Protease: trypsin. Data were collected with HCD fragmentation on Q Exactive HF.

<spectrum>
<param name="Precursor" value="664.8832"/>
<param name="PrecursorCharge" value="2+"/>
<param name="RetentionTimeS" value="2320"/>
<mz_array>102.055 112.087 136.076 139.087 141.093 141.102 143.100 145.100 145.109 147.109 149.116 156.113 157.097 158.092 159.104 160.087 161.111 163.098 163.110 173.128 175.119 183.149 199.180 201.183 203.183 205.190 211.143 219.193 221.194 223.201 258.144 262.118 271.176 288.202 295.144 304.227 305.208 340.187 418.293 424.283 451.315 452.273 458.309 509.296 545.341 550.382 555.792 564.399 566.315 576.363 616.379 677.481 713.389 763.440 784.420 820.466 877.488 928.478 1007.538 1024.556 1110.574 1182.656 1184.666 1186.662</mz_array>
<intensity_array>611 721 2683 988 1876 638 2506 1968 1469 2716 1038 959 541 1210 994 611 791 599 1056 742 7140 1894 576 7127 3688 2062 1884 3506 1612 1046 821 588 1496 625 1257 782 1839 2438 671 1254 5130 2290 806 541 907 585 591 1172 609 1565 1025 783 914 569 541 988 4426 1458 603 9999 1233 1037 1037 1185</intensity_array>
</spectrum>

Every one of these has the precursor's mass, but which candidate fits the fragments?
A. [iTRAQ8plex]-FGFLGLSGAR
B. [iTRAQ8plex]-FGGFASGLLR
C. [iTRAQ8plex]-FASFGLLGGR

Best fit: B
Matched b and y fragment ions: 5 for A, 14 for B and 3 for C.

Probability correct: 99%
Ion assignments:
112.09 Imm-R-NH3
158.09 y1-NH3
175.12 y1
258.14 int(SGL)
262.12 int(GGF)
271.18 y2-NH3
288.20 y2
424.28 a1
452.27 b1
458.31 y4
509.30 b2
545.34 y5
566.32 b3
616.38 y6
713.39 b4
763.44 y7
784.42 b5
820.47 y8
877.49 y9
928.48 b7